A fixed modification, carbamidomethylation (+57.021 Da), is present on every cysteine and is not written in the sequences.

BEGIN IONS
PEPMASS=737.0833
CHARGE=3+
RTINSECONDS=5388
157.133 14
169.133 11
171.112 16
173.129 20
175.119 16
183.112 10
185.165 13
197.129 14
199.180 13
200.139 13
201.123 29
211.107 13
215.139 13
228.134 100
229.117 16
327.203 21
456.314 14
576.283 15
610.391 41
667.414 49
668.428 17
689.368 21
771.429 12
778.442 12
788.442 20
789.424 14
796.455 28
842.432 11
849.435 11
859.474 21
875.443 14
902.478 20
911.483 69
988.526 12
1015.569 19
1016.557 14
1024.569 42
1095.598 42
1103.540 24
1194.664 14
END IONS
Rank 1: LNVPVTFMLVAIDEGPGPVIK
How sure: near certain, 99%
Lower-ranked matches: nothing close
Mods: none | Monoisotopic mass: 2208.2228 Da | Mass error: +2.4 ppm | Intensity explained: 75% | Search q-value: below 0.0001 | Observed mass: 2208.228 Da | Order not fixed by the main ion series: L1-N2, P4-F7, P16-G17, P18-K21
Annotation: y4 at 456.314 | y6 +PG at 610.391 | y7 +G at 667.414 | y8 +E at 796.455 | y9 +D at 911.483 | y10 +I at 1024.569 | y11 +A at 1095.598 | y12 +V at 1194.664 | b2 +LN at 228.134 | b3 +V at 327.203 | b7 at 771.429 | b8 +M at 902.478 | b9 +L at 1015.569 | y8-18 at 778.442 | b2-17 at 211.107 | a2 at 200.139 | int(VP-28) at 169.133 | int(VA) at 171.112 | int(VT-28) at 173.129 | int(VT-18) at 183.112 | int(VP) at 197.129 | int(VT) at 201.123 | int(ID) at 229.117 | int(PVTFM) at 576.283 | int(PVTFML) at 689.368

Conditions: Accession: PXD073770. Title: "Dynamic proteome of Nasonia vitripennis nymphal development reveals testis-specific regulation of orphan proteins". Sample source (organism): Nasonia vitripennis. Protein cleavage by trypsin. MS instrument: Q Exactive HF.